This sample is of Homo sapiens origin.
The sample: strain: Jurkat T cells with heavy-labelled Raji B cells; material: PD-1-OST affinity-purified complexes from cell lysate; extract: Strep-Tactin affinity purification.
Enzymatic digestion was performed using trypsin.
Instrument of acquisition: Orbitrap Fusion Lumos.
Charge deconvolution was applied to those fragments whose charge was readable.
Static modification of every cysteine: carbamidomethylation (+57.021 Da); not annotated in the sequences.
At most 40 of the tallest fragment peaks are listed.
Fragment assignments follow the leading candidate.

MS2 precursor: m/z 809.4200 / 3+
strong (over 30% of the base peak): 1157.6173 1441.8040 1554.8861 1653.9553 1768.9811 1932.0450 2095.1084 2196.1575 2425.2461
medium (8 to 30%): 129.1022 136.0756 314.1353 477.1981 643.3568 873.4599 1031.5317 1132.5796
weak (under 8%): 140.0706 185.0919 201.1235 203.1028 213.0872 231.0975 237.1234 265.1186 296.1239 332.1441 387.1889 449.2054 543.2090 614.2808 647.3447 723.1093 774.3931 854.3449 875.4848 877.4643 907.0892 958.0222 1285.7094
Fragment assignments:
m/z 129.1022: y1-H2O
m/z 136.0756: imm. Y
m/z 203.1028: a2
m/z 213.0872: b2-H2O
m/z 231.0975: b2
m/z 237.1234: int(TY-CO)
m/z 265.1186: int(TY)
m/z 314.1353: b3-H2O
m/z 332.1441: b3
m/z 477.1981: b4-H2O
m/z 543.2090: int(TYYD)
m/z 643.3568: y11 2+
m/z 875.4848: y7
m/z 1157.6173: y10
m/z 1285.7094: y11
m/z 1441.8040: y13
m/z 1554.8861: y14
m/z 1653.9553: y15
m/z 1768.9811: y16
m/z 1932.0450: y17
m/z 2095.1084: y18
m/z 2196.1575: y19
ID: ETTYYDVLGVKPNATQEELKK (confident)
Molecular formula: C108H172N26O37
Precursor error: +0.2 ppm
Backbone bonds with an ion: 10 of 20
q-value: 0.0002
From protein: DnaJ homolog subfamily A member 1 (DNAJA1, P31689)
Taxon: Homo sapiens
Measured neutral mass: 2425.238 Da